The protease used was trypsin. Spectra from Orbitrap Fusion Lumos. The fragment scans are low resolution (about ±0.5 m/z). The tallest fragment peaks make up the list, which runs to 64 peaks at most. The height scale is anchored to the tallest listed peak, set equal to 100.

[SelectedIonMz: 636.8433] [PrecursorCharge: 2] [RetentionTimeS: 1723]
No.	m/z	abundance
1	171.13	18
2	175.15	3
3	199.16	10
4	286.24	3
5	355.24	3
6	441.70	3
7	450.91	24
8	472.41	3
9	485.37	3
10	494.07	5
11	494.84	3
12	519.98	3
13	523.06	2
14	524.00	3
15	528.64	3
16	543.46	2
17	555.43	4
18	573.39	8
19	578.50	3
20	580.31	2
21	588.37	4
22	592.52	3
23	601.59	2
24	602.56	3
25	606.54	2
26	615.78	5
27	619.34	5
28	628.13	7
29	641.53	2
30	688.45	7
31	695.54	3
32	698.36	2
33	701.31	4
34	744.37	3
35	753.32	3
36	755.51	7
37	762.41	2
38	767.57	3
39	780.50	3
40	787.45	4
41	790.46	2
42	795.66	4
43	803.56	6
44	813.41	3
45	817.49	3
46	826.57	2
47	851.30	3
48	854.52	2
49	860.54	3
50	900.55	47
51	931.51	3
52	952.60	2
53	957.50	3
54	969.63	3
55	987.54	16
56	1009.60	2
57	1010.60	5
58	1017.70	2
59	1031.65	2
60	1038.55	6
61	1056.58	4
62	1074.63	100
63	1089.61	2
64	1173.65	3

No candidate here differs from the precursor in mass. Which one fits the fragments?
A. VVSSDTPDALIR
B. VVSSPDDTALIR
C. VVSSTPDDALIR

VVSSPDDTALIR (B).

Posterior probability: 0.99
Fragment annotation: 171.13 (a2); 175.15 (y1); 199.16 (b2); 286.24 (b3); 355.24 (b4-H2O); 450.91 (y8++); 472.41 (y4); 555.43 (y5-H2O); 573.39 (y5); 688.45 (y6); 803.56 (y7); 854.52 (b9-H2O); 900.55 (y8); 957.50 (a10); 969.63 (y9-H2O); 987.54 (y9); 1056.58 (y10-H2O); 1074.63 (y10); 1173.65 (y11)